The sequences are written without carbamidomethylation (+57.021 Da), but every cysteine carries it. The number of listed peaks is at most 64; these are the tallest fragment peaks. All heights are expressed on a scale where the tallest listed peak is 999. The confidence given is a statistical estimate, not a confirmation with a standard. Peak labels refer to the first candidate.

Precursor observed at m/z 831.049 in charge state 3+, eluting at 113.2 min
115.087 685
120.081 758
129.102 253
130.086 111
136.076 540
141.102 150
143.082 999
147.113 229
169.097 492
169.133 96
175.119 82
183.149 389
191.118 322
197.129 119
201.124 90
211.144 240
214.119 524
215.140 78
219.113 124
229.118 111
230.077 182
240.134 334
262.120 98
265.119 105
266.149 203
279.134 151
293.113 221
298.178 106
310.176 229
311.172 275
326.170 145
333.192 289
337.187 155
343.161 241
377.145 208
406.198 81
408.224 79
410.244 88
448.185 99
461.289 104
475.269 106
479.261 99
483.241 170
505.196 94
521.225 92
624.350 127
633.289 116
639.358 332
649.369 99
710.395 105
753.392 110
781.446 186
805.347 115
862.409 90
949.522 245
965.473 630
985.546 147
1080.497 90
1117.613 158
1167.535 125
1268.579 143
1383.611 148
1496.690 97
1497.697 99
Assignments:
147.113 → y1
333.192 → y2
461.289 → y3
624.350 → y4
753.392 → y5
965.473 → y7
483.241 → y7++
1080.497 → y8
1167.535 → y9
1268.579 → y10
1383.611 → y11
1496.690 → y12
143.082 → b2
214.119 → b3
129.102 → y1-H2O
130.086 → y1-NH3
115.087 → a2
191.118 → internal-AF-CO
201.124 → internal-DL-CO
219.113 → internal-AF
229.118 → internal-DL
230.077 → internal-ND
262.120 → internal-FN
265.119 → internal-YE-CO
293.113 → internal-YE
343.161 → internal-NDL
377.145 → internal-FND
406.198 → internal-LYE
448.185 → internal-AFND
505.196 → internal-PDEY
521.225 → internal-DLYE
633.289 → internal-PDEYK
120.081 → immonium F
136.076 → immonium Y
1497.697 → y12 isotope
Candidates:
1. AAAFNDLYELDTSDPDEYKWK (confidence 99%)
Elemental formula: C113H159N25O39 | Calculated monoisotopic mass: 2490.1227 Da | Observed mass: 2490.125 Da | Residues whose order the peaks leave open: F4-E9, P15-D16

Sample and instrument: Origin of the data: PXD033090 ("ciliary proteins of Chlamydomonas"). The origin of the sample is Chlamydomonas reinhardtii. The proteins were cleaved with trypsin. Mass spectrometer: Q Exactive HF. Fragmentation method: HCD.